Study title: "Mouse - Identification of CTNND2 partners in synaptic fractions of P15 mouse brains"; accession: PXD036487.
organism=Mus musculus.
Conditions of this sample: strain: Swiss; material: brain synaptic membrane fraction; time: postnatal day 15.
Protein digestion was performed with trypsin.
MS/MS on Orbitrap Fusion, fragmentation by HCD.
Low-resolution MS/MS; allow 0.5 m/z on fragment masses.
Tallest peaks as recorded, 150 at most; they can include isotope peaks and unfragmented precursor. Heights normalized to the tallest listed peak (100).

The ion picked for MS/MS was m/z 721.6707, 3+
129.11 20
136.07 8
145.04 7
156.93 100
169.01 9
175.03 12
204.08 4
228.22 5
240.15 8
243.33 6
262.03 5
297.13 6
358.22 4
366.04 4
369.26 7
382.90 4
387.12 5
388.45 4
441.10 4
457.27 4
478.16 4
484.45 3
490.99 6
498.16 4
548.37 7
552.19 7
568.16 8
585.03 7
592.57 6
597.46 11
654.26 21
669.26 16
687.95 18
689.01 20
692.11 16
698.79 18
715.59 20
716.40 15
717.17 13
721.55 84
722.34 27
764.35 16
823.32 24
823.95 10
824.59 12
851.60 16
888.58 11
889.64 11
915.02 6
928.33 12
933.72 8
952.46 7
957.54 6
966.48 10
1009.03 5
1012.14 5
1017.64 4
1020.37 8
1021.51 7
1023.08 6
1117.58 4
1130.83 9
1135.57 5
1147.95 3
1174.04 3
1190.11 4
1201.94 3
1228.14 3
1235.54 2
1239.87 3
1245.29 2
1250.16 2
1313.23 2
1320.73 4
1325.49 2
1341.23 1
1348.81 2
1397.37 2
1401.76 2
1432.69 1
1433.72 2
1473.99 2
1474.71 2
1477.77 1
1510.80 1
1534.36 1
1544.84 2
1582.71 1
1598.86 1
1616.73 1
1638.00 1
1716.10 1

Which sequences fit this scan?
EKEMPVEGQDQQTDSTKGR (almost certain)

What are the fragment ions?
y1-H2O+ (156.93); y1+ (175.03); b2-H2O+ (240.15); b3-H2O+ (369.26); y7++ (382.90); b3+ (387.12); y12+++ (441.10); y5+ (548.37); y10++ (568.16); b5-H2O+ (597.46); y7+ (764.35); y15++ (823.32); b17-H2O++ (957.54); b17++ (966.48); y18++ (1017.64); y9+ (1020.37); y10-H2O+ (1117.58); y10+ (1135.57); y12+ (1320.73)

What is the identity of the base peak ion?
m/z 156.93 is due to y1-H2O+, that is, the last residue (R), charge 1+ after loss of water.

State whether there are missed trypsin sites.
Yes; the enzyme missed 2, after K2 and K17.

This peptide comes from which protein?
RAS protein activator like 2 (Rasal2, E9PW37), residues 108 to 126.

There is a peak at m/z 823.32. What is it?
Identity of m/z 823.32: y15++ - the last 15 residues (PVEGQDQQTDSTKGR), charge 2+.